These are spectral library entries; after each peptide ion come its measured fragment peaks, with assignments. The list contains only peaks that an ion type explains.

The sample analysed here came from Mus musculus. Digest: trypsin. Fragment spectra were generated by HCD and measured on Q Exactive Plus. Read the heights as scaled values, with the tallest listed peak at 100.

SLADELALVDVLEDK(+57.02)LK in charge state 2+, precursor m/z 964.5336
147.11 16 y(1)
173.13 44 a(2)
187.07 14 internal AD
201.12 47 b(2)
243.13 13 internal EL
245.08 21 internal DE
260.20 12 y(2)
272.16 14 b(3)
314.17 11 internal ELA
316.11 19 internal ADE
358.16 23 internal DEL
369.18 13 b(4)-H2O
387.19 20 b(4)
429.20 24 internal LADE
445.31 31 y(3)
498.22 33 b(5)-H2O
516.23 24 b(5)
560.34 26 y(4)
601.32 10 a(6)
611.30 26 b(6)-H2O
629.31 15 b(6)
682.34 31 b(7)-H2O
689.38 27 y(5)
700.35 25 b(7)
802.47 33 y(6)
813.44 12 b(8)
901.53 37 y(7)
1016.56 87 y(8)
1115.63 100 y(9)
1228.71 87 y(10)
1299.75 98 y(11)
1412.84 31 y(12)
1541.88 9 y(13)
Est. probability: 90%

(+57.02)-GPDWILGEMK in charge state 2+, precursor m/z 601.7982
84.04 16 imm E-H2O
84.08 20 imm K-NH3
86.10 100 imm L/I
87.06 11 a(1)
102.06 13 imm E
104.05 15 imm M
129.10 42 y(1)-H2O
130.09 17 y(1)-NH3
143.12 16 internal LG-CO
147.11 33 y(1)
159.09 24 imm W
171.11 10 internal LG
184.11 16 a(2)
185.09 10 internal PD-CO
212.10 22 b(2)
213.09 21 internal PD
278.15 56 y(2)
300.15 14 internal LGE
302.11 10 internal DW
327.13 27 b(3)
389.18 9 y(3)-H2O
399.16 8 internal PDW
413.24 8 internal ILGE
464.22 60 y(4)
485.21 19 a(4)
513.20 12 b(4)
544.77 9 y(9)++
577.30 79 y(5)
690.38 70 y(6)
876.46 36 y(7)
991.49 32 y(8)
Est. probability: 85%

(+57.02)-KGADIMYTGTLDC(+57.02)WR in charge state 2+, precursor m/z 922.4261
136.08 22 imm Y
159.09 7 imm W
175.12 36 y(1)
186.12 11 b(1)
201.12 16 internal DI-CO
226.12 21 b(2)-NH3
229.12 13 internal DI
314.18 22 b(3)
361.20 7 y(2)
411.20 11 b(4)-H2O
412.18 12 b(4)-NH3
429.21 100 b(4)
514.30 28 a(5)
521.23 64 y(3)
525.27 19 b(5)-NH3
542.29 19 b(5)
636.26 16 y(4)
673.33 22 b(6)
749.34 12 y(5)
808.40 9 a(7)
836.39 10 b(7)
850.38 11 y(6)
907.41 47 y(7)
913.42 9 parent-H2O++
913.92 16 parent-H2O++ iso1
1008.45 78 y(8)
1171.52 96 y(9)
1302.56 97 y(10)
1415.64 45 y(11)
1530.66 24 y(12)
1601.71 18 y(13)
1658.73 28 y(14)
1659.73 32 y(14) iso1
Est. probability: 90%

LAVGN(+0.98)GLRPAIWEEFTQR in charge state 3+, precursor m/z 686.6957
143.12 10 internal AV-CO
157.10 3 internal VG
157.13 33 a(2)
158.09 4 y(1)-NH3
159.09 13 imm W
169.10 4 internal PA
171.11 6 internal AV
175.12 16 y(1)
185.13 43 b(2)
228.13 4 internal AVG
230.11 3 internal TQ
249.12 3 internal FT
284.20 3 b(3)
286.15 3 y(2)-NH3
404.22 5 y(3)
551.29 12 y(4)
662.33 3 y(5)-H2O
680.34 17 y(5)
716.87 3 y(11)++
801.92 74 y(13)++
809.38 12 y(6)
850.93 7 y(14)-NH3++
859.43 26 y(14)++
859.94 31 y(14)++ iso1
878.94 6 y(15)-H2O++
887.95 100 y(15)++
928.97 5 y(16)-NH3++
937.48 56 y(16)++
973.00 23 y(17)++
995.45 13 y(7)
1276.63 22 y(10)
Est. probability: 99%